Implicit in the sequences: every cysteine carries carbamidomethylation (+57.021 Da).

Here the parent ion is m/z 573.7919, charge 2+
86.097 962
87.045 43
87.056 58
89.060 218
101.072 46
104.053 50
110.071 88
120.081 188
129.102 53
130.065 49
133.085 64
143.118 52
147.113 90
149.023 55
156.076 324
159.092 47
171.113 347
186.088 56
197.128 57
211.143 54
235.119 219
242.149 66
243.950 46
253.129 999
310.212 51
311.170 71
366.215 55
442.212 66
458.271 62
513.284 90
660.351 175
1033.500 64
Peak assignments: 156.076 y(1) +H; 253.129 y(2) +P; 366.215 y(3) +L; 513.284 y(4) +F; 660.351 y(5) +F; 1033.500 y(9); 171.113 b(2) +LG; 242.149 b(3) +A; 235.119 y(2)-H2O; 143.118 a(2); 186.088 internal AN; 211.143 internal LP; 86.097 Imm-L/I; 87.056 Imm-N; 104.053 Imm-M; 110.071 Imm-H; 120.081 Imm-F
Proposed sequence: LGANMFFLPH
Certainty: 99%
Modifications: none
Bond coverage: 8 of 9
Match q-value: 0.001
Measured neutral mass: 1145.569 Da
Specificity: one end was not made by the enzyme
Residues the ladder does not order: N4-M5

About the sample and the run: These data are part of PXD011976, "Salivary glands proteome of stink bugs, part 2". Taxonomy: Nezara viridula. The digest was prepared with trypsin. MS/MS acquired on Q Exactive Plus.